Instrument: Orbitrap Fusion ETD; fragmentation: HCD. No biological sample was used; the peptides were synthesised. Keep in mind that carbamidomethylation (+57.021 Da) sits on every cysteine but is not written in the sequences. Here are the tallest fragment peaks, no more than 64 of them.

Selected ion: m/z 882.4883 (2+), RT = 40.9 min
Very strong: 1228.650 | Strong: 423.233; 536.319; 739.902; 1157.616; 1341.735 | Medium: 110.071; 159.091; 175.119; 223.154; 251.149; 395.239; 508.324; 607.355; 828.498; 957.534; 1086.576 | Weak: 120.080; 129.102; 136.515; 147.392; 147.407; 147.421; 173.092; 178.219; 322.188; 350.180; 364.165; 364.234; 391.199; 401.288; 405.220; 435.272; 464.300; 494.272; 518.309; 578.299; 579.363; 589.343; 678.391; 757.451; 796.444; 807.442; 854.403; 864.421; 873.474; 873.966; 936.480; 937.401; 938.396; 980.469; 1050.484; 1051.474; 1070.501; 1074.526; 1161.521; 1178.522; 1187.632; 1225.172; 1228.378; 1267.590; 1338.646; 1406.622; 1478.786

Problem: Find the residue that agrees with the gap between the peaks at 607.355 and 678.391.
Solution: The separation is 71.036, consistent with alanine (A) at residue mass 71.037.

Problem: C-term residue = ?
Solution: Arginine, R.

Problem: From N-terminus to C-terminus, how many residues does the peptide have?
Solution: Peptide length = 16 residues.

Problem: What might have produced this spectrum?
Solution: TALHLAAEEANLELIR, very strong

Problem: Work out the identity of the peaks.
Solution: 1228.650 (y11); 1341.735 (y12); 1157.616 (y10); 423.233 (b4); 739.902 (y13++); 536.319 (b5); 110.071 (Imm-H); 1086.576 (y9); 251.149 (LH internal); 607.355 (b6); 395.239 (a4); 957.534 (y8); 508.324 (a5); 828.498 (y7); 223.154 (LH-CO internal); 175.119 (y1); 678.391 (b7); 1478.786 (y13); 173.092 (b2); 796.444 (y14++); 401.288 (y3); 322.188 (ALH internal); 936.480 (b9); 405.220 (b4-H2O); 364.234 (LHL internal); 873.966 (parent-NH3++); 807.442 (b8); 518.309 (b5-H2O); 757.451 (y6); 435.272 (ALHL internal); 579.363 (a6); 589.343 (b6-H2O); 873.474 (parent-H2O++)

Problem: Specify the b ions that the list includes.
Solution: b2, b4, b5, b6, b7, b8 and b9.